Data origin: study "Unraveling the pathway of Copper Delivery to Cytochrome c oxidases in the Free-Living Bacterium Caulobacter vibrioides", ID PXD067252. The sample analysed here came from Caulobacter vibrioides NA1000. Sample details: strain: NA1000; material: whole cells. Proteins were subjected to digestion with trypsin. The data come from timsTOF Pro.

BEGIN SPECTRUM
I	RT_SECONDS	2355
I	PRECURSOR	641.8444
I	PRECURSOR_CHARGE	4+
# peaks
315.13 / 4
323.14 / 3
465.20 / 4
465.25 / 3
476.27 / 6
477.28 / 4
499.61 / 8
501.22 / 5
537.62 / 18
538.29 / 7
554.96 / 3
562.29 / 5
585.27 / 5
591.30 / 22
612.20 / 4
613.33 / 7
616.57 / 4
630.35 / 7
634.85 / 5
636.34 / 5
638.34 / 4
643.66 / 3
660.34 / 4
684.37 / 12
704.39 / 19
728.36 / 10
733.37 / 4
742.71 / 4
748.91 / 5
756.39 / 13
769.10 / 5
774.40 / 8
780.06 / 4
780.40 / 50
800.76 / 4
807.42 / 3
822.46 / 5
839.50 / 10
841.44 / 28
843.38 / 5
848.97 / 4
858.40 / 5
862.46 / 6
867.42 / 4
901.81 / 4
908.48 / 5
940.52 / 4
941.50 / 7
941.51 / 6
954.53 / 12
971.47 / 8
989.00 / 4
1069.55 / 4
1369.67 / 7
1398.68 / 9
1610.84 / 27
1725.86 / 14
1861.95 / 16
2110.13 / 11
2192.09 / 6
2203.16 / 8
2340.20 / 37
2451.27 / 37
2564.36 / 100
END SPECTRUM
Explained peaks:
  476.27 y4
  591.30 y5 +D
  704.39 y6 +I
  841.44 y7 +H
  940.52 y8 +V
  684.37 y12++
  1610.84 y14 +DK
  537.62 y14+++
  1725.86 y15 +D
  780.06 y20+++
  2451.27 y21 +I
  839.50 b7
  954.53 b8 +D
  1069.55 b9 +D
  634.85 b11++ +KA
  756.39 b13++ +QD
  862.46 b15++ +IV
  822.46 b7-NH3
  2564.36 p
  315.13 AQD internal
  465.25 DIVH internal
Ranked matches:
#1 LILDRLDDDKAQDIVHIDLTDK (confidence 99%)
Elemental formula: C111H186N30O39; Matched intensity: 53%; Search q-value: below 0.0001; Source protein: Ribosomal silencing factor RsfS (rsfS, A0A0H3CCI2); Residues: 37-58; Organism: Caulobacter vibrioides; Observed mass: 2563.348 Da; Residues whose order the peaks leave open: L3-D7, Q12-D13, L19-K22